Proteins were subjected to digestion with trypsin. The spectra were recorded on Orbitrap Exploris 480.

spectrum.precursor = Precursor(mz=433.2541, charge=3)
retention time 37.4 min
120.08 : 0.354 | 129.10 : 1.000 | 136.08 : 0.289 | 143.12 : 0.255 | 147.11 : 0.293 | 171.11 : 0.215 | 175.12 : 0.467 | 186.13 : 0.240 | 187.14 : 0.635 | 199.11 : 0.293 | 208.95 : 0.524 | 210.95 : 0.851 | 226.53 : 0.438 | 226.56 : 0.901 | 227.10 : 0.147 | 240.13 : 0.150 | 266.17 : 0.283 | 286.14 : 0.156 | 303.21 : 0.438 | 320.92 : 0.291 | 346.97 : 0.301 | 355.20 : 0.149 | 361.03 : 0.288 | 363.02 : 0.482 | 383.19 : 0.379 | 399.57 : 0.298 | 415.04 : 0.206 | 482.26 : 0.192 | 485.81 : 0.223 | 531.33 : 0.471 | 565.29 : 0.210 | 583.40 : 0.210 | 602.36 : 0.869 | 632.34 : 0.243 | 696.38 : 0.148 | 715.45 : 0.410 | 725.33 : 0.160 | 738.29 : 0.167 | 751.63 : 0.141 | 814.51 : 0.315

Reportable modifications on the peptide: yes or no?
None.

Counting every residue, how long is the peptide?
12 residues long.

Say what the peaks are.
171.11 a2 | 175.12 y1 | 199.11 b2 | 266.17 y4^2+ | 286.14 internal EGV | 303.21 y2 | 383.19 internal PEGV | 399.57 y11^3+ | 482.26 internal PEGVV | 485.81 y9^2+ | 531.33 y4 | 565.29 b6-18 | 602.36 y5 | 715.45 y6 | 814.51 y7

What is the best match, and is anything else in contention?
TPEGVVLAVEKR - 0.99